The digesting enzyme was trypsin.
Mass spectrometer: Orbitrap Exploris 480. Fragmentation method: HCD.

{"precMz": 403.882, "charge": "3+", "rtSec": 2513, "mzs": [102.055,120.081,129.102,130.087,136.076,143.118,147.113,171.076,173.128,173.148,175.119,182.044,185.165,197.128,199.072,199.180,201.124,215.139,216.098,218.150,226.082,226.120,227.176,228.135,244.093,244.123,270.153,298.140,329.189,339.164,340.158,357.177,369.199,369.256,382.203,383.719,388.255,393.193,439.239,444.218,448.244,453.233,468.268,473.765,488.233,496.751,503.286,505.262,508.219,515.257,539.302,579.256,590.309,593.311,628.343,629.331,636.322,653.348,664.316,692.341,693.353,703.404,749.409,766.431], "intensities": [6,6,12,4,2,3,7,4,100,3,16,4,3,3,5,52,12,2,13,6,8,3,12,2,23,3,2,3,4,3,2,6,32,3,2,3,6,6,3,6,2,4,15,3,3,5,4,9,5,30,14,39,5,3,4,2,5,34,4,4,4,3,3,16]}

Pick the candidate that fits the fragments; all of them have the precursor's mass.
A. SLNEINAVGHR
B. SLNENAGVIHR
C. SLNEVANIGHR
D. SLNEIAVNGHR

A (SLNEINAVGHR). Matched b and y fragment ions: 11 for A, 6 for B, 7 for C and 8 for D.

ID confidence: very strong, 99%
Explained peaks:
102.06,E immonium
173.13,a2
175.12,y1
201.12,b2
216.10,internal-NE-CO
226.08,internal-NE-H2O
228.14,internal-LN
244.09,internal-NE
270.15,y5 2+
298.14,b3-NH3
339.16,internal-LNE-H2O
357.18,internal-LNE
369.20,y3
383.72,y7 2+
439.24,y8-H2O 2+
448.24,y8 2+
468.27,y4
496.75,y9-NH3 2+
505.26,y9 2+
539.30,y5
636.32,y6-NH3
653.35,y6
749.41,y7-NH3
766.43,y7